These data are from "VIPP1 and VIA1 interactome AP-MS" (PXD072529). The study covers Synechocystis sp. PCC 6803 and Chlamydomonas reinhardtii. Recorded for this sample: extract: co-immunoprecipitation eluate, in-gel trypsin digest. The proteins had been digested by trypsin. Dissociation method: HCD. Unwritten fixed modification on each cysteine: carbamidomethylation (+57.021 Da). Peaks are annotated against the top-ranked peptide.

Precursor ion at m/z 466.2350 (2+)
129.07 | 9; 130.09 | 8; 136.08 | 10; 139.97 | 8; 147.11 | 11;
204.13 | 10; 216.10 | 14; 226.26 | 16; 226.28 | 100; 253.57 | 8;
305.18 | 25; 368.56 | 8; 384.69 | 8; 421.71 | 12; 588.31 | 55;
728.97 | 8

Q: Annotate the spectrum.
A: 147.11 [y1]; 204.13 [y2]; 305.18 [y3]; 588.31 [y5]; 129.07 [b2]; 130.09 [y1-17]; 421.71 [y8-18^2]; 216.10 [int TN]

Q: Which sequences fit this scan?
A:
- AGTNPWTGK (confidence 0.99)

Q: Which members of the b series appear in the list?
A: b2.

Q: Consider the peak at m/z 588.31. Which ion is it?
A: m/z 588.31 is y5: the last 5 residues (PWTGK), charge 1+.

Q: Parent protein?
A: Uncharacterized protein (CHLRE_10g436550v5, A0A2K3DA85, Chlamydomonas reinhardtii), residues 291 to 299.